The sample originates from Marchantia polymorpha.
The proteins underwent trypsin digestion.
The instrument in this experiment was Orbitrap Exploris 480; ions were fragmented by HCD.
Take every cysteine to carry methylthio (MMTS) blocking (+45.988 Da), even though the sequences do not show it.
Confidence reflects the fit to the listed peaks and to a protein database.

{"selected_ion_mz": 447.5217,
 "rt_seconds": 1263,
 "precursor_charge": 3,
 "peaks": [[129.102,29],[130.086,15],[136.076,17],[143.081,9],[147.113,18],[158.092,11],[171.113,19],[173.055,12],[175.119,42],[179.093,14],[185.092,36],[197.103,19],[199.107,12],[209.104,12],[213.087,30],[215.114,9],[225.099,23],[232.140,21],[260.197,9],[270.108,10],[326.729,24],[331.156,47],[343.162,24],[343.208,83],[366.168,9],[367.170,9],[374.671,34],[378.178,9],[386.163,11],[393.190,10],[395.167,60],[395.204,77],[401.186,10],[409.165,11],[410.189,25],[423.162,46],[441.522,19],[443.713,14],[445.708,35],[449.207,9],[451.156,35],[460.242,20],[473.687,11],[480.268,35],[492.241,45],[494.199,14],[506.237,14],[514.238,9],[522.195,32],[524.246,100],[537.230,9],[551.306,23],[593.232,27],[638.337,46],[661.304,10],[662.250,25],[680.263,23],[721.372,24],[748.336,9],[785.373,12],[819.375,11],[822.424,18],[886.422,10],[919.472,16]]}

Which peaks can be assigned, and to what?
m/z 175.119: y1
m/z 232.140: y2
m/z 395.204: y3
m/z 524.246: y4
m/z 661.304: y5
m/z 331.156: y5++
m/z 748.336: y6
m/z 374.671: y6++
m/z 819.375: y7
m/z 410.189: y7++
m/z 445.708: y8++
m/z 514.238: y9++
m/z 343.162: y9+++
m/z 451.156: b4
m/z 522.195: b5
m/z 593.232: b6
m/z 680.263: b7
m/z 409.165: b8++
m/z 473.687: b9++
m/z 158.092: y1-NH3
m/z 215.114: y2-NH3
m/z 378.178: y3-NH3
m/z 506.237: y4-H2O
m/z 401.186: y7-H2O++
m/z 662.250: b7-H2O
m/z 423.162: a4
m/z 494.199: a5
m/z 441.522: prec-H2O+++
m/z 143.081: internal-AA
m/z 197.103: internal-SH-CO
m/z 209.104: internal-HA
m/z 225.099: internal-SH
m/z 367.170: internal-SHAA
m/z 136.076: imm. Y

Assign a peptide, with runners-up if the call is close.
[Gln->pyro-Glu]-QDSHAASHEYGR (confidence 90%)